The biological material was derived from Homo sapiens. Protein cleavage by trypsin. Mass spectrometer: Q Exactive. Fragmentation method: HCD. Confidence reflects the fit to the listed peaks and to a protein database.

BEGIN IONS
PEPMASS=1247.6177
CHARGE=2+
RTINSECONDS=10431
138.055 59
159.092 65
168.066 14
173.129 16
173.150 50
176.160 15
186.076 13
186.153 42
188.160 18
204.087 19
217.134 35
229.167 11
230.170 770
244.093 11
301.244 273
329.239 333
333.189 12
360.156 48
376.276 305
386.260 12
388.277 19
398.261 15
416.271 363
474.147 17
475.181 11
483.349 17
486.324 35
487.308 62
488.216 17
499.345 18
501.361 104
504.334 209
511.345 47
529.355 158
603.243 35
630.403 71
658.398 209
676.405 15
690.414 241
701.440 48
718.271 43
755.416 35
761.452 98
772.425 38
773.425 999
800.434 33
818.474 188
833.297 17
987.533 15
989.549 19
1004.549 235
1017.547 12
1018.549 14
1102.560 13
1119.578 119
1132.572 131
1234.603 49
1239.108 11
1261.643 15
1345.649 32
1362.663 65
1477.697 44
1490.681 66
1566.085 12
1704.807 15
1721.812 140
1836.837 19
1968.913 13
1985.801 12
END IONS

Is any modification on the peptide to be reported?
Yes. What should be reported: a TMT 6/10/11-plex tag on the N-terminus and a TMT 6/10/11-plex tag on K17.

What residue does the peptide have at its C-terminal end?
It is lysine (K).

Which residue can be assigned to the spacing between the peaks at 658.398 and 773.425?
A gap of 115.027 fits aspartate (D), residue mass 115.027.

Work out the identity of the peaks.
| m/z | ion |
|---|---|
| 376.276 | y(1) +K[TMT6plex] |
| 504.334 | y(2) +Q |
| 690.414 | y(3) +W |
| 761.452 | y(4) +A |
| 818.474 | y(5) +G |
| 1004.549 | y(6) +W |
| 1119.578 | y(7) +D |
| 1234.603 | y(8) +D |
| 1362.663 | y(9) +Q |
| 1477.697 | y(10) +D |
| 1721.812 | y(12) +PF |
| 1836.837 | y(13) +D |
| 329.239 | b(1) +[TMT6plex]-V |
| 416.271 | b(2) +S |
| 529.355 | b(3) +I |
| 658.398 | b(4) +E |
| 773.425 | b(5) +D |
| 1017.547 | b(7) +PF |
| 1132.572 | b(8) +D |
| 1490.681 | b(11) +QDD |
| 486.324 | y(2)-H2O |
| 487.308 | y(2)-NH3 |
| 987.533 | y(6)-NH3 |
| 1102.560 | y(7)-NH3 |
| 1345.649 | y(9)-NH3 |
| 398.261 | b(2)-H2O |
| 511.345 | b(3)-H2O |
| 755.416 | b(5)-H2O |
| 301.244 | a(1) |
| 388.277 | a(2) |
| 501.361 | a(3) |
| 630.403 | a(4) |
| 989.549 | a(7) |
| 1239.108 | p-NH3^2 |
| 244.093 | internal-DQ |
| 360.156 | internal-DPF |
| 474.147 | internal-DQDD |
| 475.181 | internal-DPFD |
| 488.216 | internal-PFDQ |
| 603.243 | internal-PFDQD |
| 718.271 | internal-PFDQDD |
| 159.092 | Imm-W |
| 230.170 | whole tag |
| 1018.549 | b(7) M+1 |

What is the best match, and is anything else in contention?
[TMT6plex]-VSIEDPFDQDDWGAWQK[TMT6plex]
Est. probability: 99%

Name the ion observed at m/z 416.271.
At m/z 416.271 the ion is b(2), which denotes the first 2 residues (VS), charge 1+.

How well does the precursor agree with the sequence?
The calculated value is m/z 1247.6182, and the resulting error is -0.4 ppm.

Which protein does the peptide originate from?
Alpha-enolase (ENO1, P06733), residues 290 to 306.